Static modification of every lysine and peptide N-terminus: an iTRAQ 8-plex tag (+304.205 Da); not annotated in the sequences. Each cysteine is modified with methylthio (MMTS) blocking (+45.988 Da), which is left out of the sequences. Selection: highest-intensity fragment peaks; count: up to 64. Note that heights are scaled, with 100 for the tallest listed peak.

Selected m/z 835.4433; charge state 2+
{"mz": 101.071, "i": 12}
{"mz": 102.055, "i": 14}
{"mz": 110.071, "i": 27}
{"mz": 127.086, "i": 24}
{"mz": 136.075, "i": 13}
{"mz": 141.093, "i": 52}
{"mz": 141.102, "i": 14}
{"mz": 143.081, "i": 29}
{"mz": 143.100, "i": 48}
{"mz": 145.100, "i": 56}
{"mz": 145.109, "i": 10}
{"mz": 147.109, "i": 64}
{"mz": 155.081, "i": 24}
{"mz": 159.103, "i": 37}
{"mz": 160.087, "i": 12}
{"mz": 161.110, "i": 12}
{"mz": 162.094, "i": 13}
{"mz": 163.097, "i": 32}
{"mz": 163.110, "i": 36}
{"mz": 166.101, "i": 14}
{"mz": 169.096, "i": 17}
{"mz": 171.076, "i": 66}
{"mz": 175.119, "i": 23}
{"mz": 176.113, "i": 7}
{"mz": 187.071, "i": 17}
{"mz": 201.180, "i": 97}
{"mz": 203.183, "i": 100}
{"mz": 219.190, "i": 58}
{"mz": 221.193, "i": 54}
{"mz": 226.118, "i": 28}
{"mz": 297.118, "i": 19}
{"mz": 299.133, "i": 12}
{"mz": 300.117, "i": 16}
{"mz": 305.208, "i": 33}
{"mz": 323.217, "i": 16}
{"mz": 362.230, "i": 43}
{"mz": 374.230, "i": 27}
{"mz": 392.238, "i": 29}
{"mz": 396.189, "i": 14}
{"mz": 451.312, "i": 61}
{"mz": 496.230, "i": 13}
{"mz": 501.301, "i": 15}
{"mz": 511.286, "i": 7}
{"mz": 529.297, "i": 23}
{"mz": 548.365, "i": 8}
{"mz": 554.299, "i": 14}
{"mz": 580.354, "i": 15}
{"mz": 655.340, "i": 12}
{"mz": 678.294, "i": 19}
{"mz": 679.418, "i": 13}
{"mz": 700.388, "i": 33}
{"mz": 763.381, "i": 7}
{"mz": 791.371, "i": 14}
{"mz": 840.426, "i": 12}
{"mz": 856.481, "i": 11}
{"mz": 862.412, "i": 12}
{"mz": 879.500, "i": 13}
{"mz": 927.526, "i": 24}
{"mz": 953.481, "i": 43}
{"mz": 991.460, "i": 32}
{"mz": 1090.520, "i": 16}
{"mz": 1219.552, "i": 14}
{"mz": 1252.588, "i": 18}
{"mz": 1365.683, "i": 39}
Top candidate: SHCIAEVEK
Match probability: 0.99
Alternatives: none
Molecular formula: C57[13C]14H120N18[15N]2O21S2
Matched intensity: 23%
Bonds covered: 8 of 8
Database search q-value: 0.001
Source protein: Albumin (ALB, P02769)
Protein positions: 310-318
Organism: Bos taurus
Order taken from the database: none
Fragment assignments: y1 at 451.31; y2 at 580.35; y3 at 679.42; y5 at 879.50; b1 at 392.24; b2 at 529.30; b3 at 678.29; b4 at 791.37; b4^2 at 396.19; b5 at 862.41; b6 at 991.46; b6^2 at 496.23; b7 at 1090.52; b8 at 1219.55; b2-H2O at 511.29; a2 at 501.30; a4 at 763.38; imm. E at 102.06; imm. H at 110.07; cleaved tag at 305.21

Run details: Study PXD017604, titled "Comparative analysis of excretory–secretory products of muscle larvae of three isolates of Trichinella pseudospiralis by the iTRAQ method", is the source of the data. The specimen is from Trichinella pseudospiralis. Sample details: material: excretory-secretory products of muscle larvae; time: muscle larva stage; isolates mixed: USA, Australia, Russia (2 channels each). Protease: trypsin. Acquired on Q Exactive.